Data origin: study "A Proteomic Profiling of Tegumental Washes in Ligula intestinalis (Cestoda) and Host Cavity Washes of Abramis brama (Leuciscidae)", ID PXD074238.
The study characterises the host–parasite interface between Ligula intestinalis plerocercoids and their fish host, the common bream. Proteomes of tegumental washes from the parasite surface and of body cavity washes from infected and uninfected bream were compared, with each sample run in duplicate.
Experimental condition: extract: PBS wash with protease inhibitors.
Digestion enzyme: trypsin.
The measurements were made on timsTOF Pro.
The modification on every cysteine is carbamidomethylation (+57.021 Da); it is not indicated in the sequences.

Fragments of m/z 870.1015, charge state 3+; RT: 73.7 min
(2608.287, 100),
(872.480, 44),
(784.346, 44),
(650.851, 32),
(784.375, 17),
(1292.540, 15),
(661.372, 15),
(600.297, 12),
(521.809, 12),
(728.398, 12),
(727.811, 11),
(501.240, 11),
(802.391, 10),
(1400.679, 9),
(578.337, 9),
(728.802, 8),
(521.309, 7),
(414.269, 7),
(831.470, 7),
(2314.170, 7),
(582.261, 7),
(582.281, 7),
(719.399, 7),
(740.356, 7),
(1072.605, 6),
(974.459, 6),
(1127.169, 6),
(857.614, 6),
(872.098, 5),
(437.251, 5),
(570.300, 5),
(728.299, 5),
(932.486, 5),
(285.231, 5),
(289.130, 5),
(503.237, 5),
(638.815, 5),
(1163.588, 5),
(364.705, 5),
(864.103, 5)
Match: [+27.9949]-MIADDHSLNHEYLPILGLPEFR [25%]
Precursor neutral mass: 2607.283 Da
Assigned peaks:
| m/z | ion |
|---|---|
| 521.309 | y9++ |
| 661.372 | y5 |
| 727.811 | b12++ |
| 784.346 | b13++ |
| 831.470 | y7 |
| 864.103 | parent-H2O+++ |
| 974.459 | b17++ |
| 2608.287 | parent |